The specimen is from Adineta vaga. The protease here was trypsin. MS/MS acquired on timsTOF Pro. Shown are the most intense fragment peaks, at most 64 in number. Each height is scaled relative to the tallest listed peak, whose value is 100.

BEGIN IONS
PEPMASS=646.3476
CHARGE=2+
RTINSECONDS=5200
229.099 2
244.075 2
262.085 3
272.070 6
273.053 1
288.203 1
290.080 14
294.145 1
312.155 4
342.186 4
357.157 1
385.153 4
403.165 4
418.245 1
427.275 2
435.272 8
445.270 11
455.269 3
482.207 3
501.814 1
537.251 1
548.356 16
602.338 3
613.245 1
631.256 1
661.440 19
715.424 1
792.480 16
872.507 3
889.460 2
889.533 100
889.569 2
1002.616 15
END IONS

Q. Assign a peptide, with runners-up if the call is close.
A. EC[Carbamidomethyl]LPMIIFLR (almost certain)

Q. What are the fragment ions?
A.
288.20 → y2
435.27 → y3
548.36 → y4
661.44 → y5
792.48 → y6
889.53 → y7
445.27 → y7 2+
1002.62 → y8
501.81 → y8 2+
290.08 → b2
403.17 → b3
631.26 → b5
418.25 → y3-NH3
872.51 → y7-NH3
272.07 → b2-H2O
385.15 → b3-H2O
482.21 → b4-H2O
613.25 → b5-H2O
262.09 → a2
229.10 → int PM
342.19 → int LPM
455.27 → int LPMI
602.34 → int PMIIF
715.42 → int PMIIFL

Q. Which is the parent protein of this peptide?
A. 40S ribosomal protein S4 (XAT740_LOCUS14318, A0A814IDW4, Adineta ricciae), residues 41 to 50 (other genes whose proteins hold it: 7).

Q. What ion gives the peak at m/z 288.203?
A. m/z 288.203, ion y2, the last 2 residues (LR), charge 1+.